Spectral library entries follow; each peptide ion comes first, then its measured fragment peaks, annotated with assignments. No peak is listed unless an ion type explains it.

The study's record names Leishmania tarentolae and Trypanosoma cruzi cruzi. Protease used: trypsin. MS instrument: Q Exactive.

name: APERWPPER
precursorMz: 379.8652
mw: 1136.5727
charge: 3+
masses: [112.088,141.103,158.093,159.092,169.098,175.119,383.205,401.214,498.265,640.321]
heights: [114,507,167,413,150,1000,346,790,487,161]
ann: ["imm R-NH3","a2","y1-NH3","imm W","b2","y1","y3-H2O","y3","y4","b5"]
Estimated probability: 0.98

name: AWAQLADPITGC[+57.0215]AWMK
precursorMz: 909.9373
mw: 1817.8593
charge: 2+
masses: [129.102,130.086,147.113,159.092,200.102,230.128,258.123,278.152,313.184,329.160,457.216,464.233,570.301,695.303,752.315,853.370,901.431,1063.505,1178.529,1249.568,1362.654,1561.734]
heights: [258,100,96,173,212,170,589,194,100,228,122,192,100,96,334,263,107,1000,229,523,279,100]
ann: ["y1-H2O","y1-NH3","y1","imm W","internal-AQ","a2","b2","y2","internal-AQL","b3","b4","y3","b5","y5","y6","y7","prec-NH3^2+","y9","y10","y11","y12","y14"]
Estimated probability: 0.99